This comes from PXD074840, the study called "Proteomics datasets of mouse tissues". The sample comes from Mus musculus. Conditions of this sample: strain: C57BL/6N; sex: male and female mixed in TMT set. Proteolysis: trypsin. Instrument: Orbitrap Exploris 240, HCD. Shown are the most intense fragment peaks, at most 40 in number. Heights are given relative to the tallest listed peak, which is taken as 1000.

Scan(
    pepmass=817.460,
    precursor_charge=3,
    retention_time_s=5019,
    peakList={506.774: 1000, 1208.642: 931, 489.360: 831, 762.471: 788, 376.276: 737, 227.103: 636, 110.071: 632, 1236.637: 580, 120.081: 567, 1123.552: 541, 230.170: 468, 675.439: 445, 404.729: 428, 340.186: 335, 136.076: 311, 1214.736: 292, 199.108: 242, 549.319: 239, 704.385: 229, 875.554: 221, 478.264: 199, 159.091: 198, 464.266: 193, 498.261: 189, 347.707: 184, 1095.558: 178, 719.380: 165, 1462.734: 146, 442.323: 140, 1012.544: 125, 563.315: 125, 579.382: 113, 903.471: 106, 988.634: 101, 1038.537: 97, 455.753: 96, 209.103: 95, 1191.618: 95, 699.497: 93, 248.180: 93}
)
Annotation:
m/z 376.28: y1+ +K(tmt)
m/z 489.36: y2+ +L
m/z 675.44: y3+ +W
m/z 762.47: y4+ +S
m/z 875.55: y5+ +L
m/z 988.63: y6+ +L
m/z 1214.74: y8+ +PE
m/z 719.38: b6+
m/z 903.47: b8+ +PS
m/z 1123.55: b10+ +YG
m/z 1236.64: b11+ +I
m/z 1462.73: b13+ +PE
m/z 1095.56: a10+
m/z 1208.64: a11+
m/z 199.11: PE-CO internal
m/z 227.10: PE internal
m/z 340.19: IPE internal
m/z 136.08: imm Y
m/z 159.09: imm W
m/z 230.17: whole tag
Potential peptides:
1. RALQYSPSYGIPELLSWLK(tmt) (99%)
Theoretical neutral mass: 2449.3572 Da
Bond coverage: 10 of 18
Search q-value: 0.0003
Protein: Kynurenine/alpha-aminoadipate aminotransferase, mitochondrial (Aadat, Q9WVM8)
Organism: Mus musculus
Observed mass: 2449.358 Da
Order taken from the database: R1-S6, P7-S8, Y9-G10, P12-E13